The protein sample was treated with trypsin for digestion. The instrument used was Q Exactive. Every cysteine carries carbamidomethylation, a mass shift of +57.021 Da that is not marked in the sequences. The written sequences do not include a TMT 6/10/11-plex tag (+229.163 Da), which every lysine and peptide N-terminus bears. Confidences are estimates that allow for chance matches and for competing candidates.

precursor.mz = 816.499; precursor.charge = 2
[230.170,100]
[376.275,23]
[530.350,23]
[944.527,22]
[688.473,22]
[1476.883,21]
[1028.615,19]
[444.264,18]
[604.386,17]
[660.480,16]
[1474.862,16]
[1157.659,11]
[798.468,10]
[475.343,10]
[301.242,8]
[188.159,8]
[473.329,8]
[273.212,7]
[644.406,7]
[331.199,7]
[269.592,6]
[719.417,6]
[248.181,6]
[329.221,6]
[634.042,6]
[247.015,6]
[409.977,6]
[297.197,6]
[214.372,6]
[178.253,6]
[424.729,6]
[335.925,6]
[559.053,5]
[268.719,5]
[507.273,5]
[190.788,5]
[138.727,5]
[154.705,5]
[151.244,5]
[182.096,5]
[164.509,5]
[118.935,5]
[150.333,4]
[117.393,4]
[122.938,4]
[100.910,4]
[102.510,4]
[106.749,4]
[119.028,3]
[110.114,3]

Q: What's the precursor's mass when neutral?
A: 1630.983 Da, obtained as 2 × (m/z − 1.00728).

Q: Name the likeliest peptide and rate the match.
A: {"TKPQDEVK": "confident, 99%"}

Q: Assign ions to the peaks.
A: 376.275 [y1], 475.343 [y2], 604.386 [y3], 719.417 [y4], 944.527 [y6], 688.473 [b2], 1028.615 [b5], 1157.659 [b6], 660.480 [a2], 230.170 [cleaved tag]